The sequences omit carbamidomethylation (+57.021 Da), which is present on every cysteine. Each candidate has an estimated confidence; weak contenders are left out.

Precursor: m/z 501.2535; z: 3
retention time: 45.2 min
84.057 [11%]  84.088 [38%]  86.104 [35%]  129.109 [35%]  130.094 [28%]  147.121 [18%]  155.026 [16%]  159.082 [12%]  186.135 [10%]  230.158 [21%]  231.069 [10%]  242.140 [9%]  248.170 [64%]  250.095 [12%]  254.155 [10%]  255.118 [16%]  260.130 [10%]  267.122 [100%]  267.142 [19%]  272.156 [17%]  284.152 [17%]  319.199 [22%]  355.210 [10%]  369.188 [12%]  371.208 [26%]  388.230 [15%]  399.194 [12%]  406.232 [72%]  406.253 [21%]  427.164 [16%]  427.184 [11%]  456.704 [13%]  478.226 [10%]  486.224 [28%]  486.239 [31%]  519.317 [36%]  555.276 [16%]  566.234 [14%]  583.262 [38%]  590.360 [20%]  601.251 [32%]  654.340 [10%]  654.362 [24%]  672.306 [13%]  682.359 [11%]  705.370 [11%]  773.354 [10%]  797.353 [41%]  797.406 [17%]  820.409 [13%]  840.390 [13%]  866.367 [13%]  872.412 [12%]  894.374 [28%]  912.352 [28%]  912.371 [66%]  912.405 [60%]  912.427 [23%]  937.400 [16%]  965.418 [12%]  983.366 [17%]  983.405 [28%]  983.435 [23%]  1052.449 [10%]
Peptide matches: {"QEALM[+15.9949]HADEVSKK": 0.35, "KM[+15.9949]HTNKSFYTTK": 0.05}
Neutral mass: 1500.739 Da
Ions assigned under the best match:
399.194 b7++
456.704 b8++
590.360 y5
894.374 b8-H2O
912.405 b8

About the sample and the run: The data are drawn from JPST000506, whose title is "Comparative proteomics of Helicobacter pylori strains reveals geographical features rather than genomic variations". Conditions of this sample: organism: Helicobacter pylori. The peptides come from proteins digested with trypsin.